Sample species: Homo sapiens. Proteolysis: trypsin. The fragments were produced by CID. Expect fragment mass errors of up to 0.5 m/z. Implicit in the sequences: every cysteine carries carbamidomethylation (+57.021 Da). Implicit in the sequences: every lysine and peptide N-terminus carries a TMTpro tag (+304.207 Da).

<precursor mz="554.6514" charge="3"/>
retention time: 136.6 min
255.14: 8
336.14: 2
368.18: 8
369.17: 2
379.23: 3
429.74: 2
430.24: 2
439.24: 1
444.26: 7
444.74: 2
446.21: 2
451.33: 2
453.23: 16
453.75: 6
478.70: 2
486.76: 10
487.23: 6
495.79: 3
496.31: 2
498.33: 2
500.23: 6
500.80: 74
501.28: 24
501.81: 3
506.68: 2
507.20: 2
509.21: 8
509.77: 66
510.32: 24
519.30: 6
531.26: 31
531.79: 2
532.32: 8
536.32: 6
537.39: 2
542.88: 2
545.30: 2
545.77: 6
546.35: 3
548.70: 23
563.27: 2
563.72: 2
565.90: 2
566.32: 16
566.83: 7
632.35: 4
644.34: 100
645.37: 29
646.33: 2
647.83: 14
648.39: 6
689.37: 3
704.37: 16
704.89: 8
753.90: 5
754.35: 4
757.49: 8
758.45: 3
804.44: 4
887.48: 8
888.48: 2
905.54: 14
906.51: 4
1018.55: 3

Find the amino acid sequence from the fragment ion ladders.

Precursor m/z 554.6514, charge 3+, neutral mass 1660.932 Da.

Stepping through the y ions from the C-terminus, beginning from water plus a proton (19.018):
y2 255.14: +236.12 = a gap (could be H + V, in either order)
y3 368.18: +113.04 = L/I
y4 531.26: +163.08 = Y
y5 644.34: +113.08 = L/I
y6 757.49: +113.15 = L/I
Subtracting the last y ion from MH+: 904.45 = unidentified residues

Series: b; read from: N-terminus; start: a proton (1.007):
b2 519.30: +518.29 = a gap (could be D + V, or L/I + T, after taking off the terminal +304.21, in either order)
b3 632.35: +113.05 = L/I
b4 689.37: +57.02 = G
b5 804.44: +115.07 = D
b6 905.54: +101.10 = T
b7 1018.55: +113.01 = L/I

These singly charged ions give only part of the sequence: {518.29}LGDTLLYL{236.12}. L is written for L/I.

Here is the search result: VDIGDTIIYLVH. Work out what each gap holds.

The gap of 518.29 is (tmtpro)-VD, calculated 518.303.
The gap of 236.12 is VH, calculated 236.127.
The whole peptide comes to 1660.936 Da, against 1660.932 measured.

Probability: 99%
Assignments: 255.14 is y2; 368.18 is y3; 531.26 is y4; 644.34 is y5; 757.49 is y6; 379.23 is y6(2+); 429.74 is y7(2+); 487.23 is y8(2+); 519.30 is b2; 632.35 is b3; 689.37 is b4; 804.44 is b5; 905.54 is b6; 453.23 is b6(2+); 1018.55 is b7; 509.77 is b7(2+); 566.32 is b8(2+); 647.83 is b9(2+); 704.37 is b10(2+); 753.90 is b11(2+); 887.48 is b6-18; 444.26 is b6-18(2+); 500.80 is b7-18(2+); 548.70 is precursor-18(3+); 369.17 is y3 iso1; 645.37 is y5 iso1; 758.45 is y6 iso1; 888.48 is b6-18 iso1; 906.51 is b6 iso1